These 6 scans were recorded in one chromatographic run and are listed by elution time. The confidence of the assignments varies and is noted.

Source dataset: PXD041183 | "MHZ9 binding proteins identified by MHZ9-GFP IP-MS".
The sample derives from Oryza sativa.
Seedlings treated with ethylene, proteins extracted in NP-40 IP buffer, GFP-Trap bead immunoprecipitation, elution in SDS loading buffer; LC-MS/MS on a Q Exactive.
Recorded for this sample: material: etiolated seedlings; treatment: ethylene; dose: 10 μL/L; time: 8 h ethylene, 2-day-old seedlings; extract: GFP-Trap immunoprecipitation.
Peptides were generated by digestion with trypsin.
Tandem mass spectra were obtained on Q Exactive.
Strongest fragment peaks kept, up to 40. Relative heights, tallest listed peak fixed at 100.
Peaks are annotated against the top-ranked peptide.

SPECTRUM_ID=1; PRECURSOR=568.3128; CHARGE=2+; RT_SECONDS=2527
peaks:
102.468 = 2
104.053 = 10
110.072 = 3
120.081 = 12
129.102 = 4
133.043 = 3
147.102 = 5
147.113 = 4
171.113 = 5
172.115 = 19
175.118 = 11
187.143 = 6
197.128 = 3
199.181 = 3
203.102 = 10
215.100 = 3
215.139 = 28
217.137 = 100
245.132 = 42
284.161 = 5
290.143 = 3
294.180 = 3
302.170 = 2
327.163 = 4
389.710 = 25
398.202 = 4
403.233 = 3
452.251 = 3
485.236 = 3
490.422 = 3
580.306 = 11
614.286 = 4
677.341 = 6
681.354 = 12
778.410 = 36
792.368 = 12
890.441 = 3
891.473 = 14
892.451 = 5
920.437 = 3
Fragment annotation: 147.113 [y1], 294.180 [y2], 452.251 [y4], 580.306 [y6], 681.354 [y7], 778.410 [y8], 389.710 [y8^2], 245.132 [b2], 129.102 [y1-H2O], 217.137 [a2], 398.202 [int. PTGAA], 485.236 [int. PTGAAS], 104.053 [M immonium], 120.081 [F immonium]
Proposed peptides:
1. MILPTGAASFK (0.99)
Chemical formula: C52H86N12O14S
Intensity explained: 62%

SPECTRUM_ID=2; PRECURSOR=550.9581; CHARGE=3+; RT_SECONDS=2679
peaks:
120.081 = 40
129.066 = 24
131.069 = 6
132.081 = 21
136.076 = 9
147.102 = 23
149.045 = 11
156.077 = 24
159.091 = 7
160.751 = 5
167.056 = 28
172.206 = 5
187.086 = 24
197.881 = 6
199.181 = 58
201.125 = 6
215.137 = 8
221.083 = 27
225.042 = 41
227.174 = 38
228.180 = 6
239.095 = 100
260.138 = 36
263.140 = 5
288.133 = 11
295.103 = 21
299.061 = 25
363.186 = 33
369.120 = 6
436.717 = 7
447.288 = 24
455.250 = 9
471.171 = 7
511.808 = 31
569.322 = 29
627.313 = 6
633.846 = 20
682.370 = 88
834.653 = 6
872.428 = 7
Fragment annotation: 447.288 [y8^2], 511.808 [y9^2], 569.322 [y10^2], 633.846 [y11^2], 682.370 [y12^2], 455.250 [y12^3], 288.133 [b2], 260.138 [a2], 471.171 [int. PEDE], 159.091 [W immonium]
Proposed peptides:
1. TWPEDEVPLRPVGR (0.90)
Chemical formula: C74H115N21O22
Intensity explained: 30%

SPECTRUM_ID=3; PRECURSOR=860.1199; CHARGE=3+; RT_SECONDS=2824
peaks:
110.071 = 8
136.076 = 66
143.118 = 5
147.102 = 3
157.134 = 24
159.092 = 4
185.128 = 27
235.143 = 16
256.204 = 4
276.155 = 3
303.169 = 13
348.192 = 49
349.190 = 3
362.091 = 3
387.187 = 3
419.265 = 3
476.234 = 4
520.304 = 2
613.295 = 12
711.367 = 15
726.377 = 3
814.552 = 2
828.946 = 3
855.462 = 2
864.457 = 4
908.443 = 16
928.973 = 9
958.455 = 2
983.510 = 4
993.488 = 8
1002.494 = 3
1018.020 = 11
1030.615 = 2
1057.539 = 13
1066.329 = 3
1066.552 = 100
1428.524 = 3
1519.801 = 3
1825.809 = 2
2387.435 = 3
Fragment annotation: 276.155 [y2], 476.234 [y4], 613.295 [y5], 726.377 [y6], 983.510 [y9], 1018.020 [y19^2], 1066.552 [y20^2], 185.128 [b2], 348.192 [b3], 387.187 [y3-H2O], 1057.539 [y20-H2O^2], 157.134 [a2], 110.071 [H immonium], 136.076 [Y immonium]
Proposed peptides:
1. AIYVPPAQQGTIDLQSGILHAEEK (0.45)
2. AIYVPPAQQGTIDIQSGILHAEEK (0.45)
The I/L forms fit the peaks equally well.

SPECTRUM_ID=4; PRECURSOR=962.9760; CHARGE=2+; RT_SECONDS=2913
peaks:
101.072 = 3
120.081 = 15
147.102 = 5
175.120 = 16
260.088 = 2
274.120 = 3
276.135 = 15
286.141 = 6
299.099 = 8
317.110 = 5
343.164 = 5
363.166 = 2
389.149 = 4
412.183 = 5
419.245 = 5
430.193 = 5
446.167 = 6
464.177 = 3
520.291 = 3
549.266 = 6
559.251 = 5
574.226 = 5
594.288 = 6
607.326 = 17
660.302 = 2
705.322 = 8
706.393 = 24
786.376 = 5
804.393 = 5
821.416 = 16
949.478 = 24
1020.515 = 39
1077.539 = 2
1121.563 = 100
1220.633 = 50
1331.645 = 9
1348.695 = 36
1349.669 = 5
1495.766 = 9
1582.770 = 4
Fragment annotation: 175.120 [y1], 419.245 [y3], 520.291 [y4], 607.326 [y5], 706.393 [y6], 821.416 [y7], 949.478 [y8], 1020.515 [y9], 1121.563 [y10], 1220.633 [y11], 1348.695 [y12], 1495.766 [y13], 286.141 [b3], 343.164 [b4], 430.193 [b5], 705.322 [b7], 804.393 [b8], 412.183 [b5-H2O], 559.251 [b6-H2O], 786.376 [b8-H2O], 260.088 [int. DGS], 276.135 [int. FQ], 317.110 [int. GDGS], 363.166 [int. SFQ], 101.072 [Q immonium], 120.081 [F immonium]
Proposed peptides:
1. IGDGSFQVTAQDVSTMIR (0.70)
2. IGDGSFQVTAQDVSTMLR (0.30)
The I/L forms fit the peaks equally well.

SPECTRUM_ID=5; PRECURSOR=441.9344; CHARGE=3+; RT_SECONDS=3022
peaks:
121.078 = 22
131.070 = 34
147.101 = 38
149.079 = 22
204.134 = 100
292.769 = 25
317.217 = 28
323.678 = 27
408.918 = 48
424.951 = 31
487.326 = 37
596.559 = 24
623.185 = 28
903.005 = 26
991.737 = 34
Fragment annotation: 204.134 [y2], 317.217 [y3], 487.326 [y5]
Proposed peptides:
1. VVDAPEILAVIGK (0.90)
Chemical formula: C61H106N14O18
Intensity explained: 32%

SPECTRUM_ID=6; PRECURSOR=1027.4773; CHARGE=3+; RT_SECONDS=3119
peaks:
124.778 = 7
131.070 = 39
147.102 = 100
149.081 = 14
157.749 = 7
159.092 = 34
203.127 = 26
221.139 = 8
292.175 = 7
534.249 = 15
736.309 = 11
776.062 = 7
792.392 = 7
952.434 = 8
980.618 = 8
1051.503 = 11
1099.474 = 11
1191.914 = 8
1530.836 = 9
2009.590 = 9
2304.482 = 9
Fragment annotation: 534.249 [y5], 736.309 [y7], 952.434 [b8], 1051.503 [b9], 159.092 [W immonium]
Proposed peptides:
1. LIHSQDEEVLTDAC(cam)WALSYLSDGTNDK (0.60)